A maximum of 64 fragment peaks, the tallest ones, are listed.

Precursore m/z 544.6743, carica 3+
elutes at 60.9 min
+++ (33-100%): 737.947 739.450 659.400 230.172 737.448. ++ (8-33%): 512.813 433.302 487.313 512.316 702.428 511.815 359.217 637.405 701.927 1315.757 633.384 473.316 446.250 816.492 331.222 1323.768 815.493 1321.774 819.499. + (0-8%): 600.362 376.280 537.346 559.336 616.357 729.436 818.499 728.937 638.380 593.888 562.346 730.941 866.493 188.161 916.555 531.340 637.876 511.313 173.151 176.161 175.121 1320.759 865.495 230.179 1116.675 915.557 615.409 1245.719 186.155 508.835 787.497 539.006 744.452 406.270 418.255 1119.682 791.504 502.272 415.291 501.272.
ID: (tmt)-ESLGK(tmt)PEGK(tmt)
Certainty: confident
Modified residues: a TMT 6/10/11-plex tag on the N-terminus, a TMT 6/10/11-plex tag on K5 and a TMT 6/10/11-plex tag on K9
Error: +9.1 ppm
Cleavages seen: 8 of 8
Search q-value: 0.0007
Measured neutral mass: 1631.001 Da
Fragment annotation:
376.280 y1
433.302 y2
562.346 y3
659.400 y4
508.835 y5²⁺
537.346 y6²⁺
593.888 y7²⁺
637.405 y8²⁺
359.217 b1
446.250 b2
559.336 b3
616.357 b4
487.313 b5²⁺
600.362 b7²⁺
415.291 y2-H2O
331.222 a1
418.255 a2
531.340 a3
615.409 int. SLGK(tmt)
230.172 whole tag

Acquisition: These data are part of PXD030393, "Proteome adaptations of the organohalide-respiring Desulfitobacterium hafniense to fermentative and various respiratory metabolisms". The analysed material came from Desulfitobacterium hafniense DCB-2. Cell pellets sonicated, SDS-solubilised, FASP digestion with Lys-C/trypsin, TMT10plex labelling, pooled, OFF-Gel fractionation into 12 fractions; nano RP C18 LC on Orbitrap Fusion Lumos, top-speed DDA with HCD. Sample conditions: strain: DCB-2; material: cells; extract: OFF-Gel peptide fraction; fraction: 07. The proteins were cleaved with trypsin. For these measurements the instrument was Orbitrap Fusion Lumos and fragmentation was done by HCD.